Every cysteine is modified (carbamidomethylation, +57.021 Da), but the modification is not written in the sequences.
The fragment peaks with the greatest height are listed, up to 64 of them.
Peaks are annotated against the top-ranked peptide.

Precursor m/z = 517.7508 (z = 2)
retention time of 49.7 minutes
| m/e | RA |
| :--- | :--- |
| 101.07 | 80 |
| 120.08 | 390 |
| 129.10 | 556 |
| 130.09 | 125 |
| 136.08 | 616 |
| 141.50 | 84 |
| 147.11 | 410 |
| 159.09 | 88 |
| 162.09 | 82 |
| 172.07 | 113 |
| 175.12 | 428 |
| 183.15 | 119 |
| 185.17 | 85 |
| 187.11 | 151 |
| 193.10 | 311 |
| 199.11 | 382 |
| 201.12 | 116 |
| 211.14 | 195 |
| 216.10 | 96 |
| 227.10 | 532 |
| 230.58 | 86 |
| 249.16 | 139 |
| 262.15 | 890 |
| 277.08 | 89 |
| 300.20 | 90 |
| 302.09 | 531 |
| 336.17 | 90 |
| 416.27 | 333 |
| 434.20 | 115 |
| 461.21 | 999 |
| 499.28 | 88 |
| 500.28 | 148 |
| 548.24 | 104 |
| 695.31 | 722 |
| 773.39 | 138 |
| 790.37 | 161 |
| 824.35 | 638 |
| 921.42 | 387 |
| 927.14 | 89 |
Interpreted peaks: y1 +R 175.12; y2 +S 262.15; y4 +GD 434.20; y5 +N 548.24; y6 +F 695.31; y7 +E 824.35; y8 +P 921.42; y8 2+ 461.21; b2 +LP 211.14; a2 183.15; internal-NG 172.07; internal-PE-CO 199.11; internal-PE 227.10; imm F 120.08
Best candidate: LPEFNGDSR - 99%
Elemental formula: C44H67N13O16; Error: +4.0 ppm; Backbone bonds with an ion: 7 of 8; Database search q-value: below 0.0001; Source protein: Multifunctional 2',3'-cyclic-nucleotide 2'-phosphodiesterase/5'-nucleotidase/3'-nucleotidase (BSQ49_08255, A0A3S6QQ33); Precursor neutral mass: 1033.487 Da

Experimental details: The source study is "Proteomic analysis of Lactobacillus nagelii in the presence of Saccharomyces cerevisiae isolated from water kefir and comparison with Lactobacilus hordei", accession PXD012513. Cultures TCA-precipitated, acetone washed, urea lysis with glass-bead disruption, DTT reduction, chloroacetamide alkylation, trypsin digestion, C18 desalting; nanoLC C18 120 min gradient on Q Exactive HF, data-dependent HCD, label-free. Sample details: organism: Liquorilactobacillus hordei; strain: TMW 1.1822; material: whole culture cells; treatment: none (single culture); time: 10 hour; medium: water kefir medium. Protease for the digest: trypsin. The measurements used Q Exactive HF as the mass spectrometer and HCD for fragmentation.